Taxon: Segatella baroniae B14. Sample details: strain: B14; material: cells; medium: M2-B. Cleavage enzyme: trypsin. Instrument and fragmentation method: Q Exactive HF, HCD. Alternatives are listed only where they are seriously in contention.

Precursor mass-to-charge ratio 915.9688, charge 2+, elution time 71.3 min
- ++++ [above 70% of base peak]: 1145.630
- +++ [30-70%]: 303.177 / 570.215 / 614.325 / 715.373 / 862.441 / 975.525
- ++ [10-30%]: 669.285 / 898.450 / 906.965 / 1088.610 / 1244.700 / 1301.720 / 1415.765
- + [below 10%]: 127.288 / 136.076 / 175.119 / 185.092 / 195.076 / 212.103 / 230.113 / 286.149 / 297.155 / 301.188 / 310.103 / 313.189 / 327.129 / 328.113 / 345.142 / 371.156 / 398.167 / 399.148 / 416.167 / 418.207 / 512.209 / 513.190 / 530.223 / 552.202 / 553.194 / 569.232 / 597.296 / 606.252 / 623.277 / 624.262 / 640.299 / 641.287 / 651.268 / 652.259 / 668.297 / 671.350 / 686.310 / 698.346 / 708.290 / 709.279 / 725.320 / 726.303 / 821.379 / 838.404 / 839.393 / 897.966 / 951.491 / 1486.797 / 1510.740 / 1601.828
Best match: QTDANGVGLLFTPVDQR
Reliability: 99%
Modified residues: none | Molecular formula: C79H127N23O27 | Calculated monoisotopic mass: 1829.9272 Da | Intensity explained: 85% | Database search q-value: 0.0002 | Protein's organism: Segatella baroniae | Order taken from the database: Q1-T2, P13-V14
What each peak is: y10 at 1145.630, y2 at 303.177, y5 at 614.325, y7 at 862.441, y8 at 975.525, y6 at 715.373, b6-NH3 at 570.215, prec-H2O++ at 906.965, y12 at 1301.720, y13 at 1415.765, y9 at 1088.610, y11 at 1244.700, b7-NH3 at 669.285, b8-NH3 at 726.303, y15 at 1601.828, b4-NH3 at 399.148, y14 at 1486.797, b7-H2O at 668.297, b5-NH3 at 513.190, b2 at 230.113, y1 at 175.119, b3-H2O at 327.129, b3-NH3 at 328.113, b4-H2O at 398.167, y5-NH3 at 597.296, b3 at 345.142, b9-NH3 at 839.393, y3 at 418.207, b5-H2O at 512.209, b6-H2O at 569.232, b8-H2O at 725.320, b9-H2O at 838.404, b2-H2O at 212.103, b7 at 686.310, b15-H2O at 1510.740, y2-NH3 at 286.149, y6-NH3 at 698.346, b5 at 530.223, b10-H2O at 951.491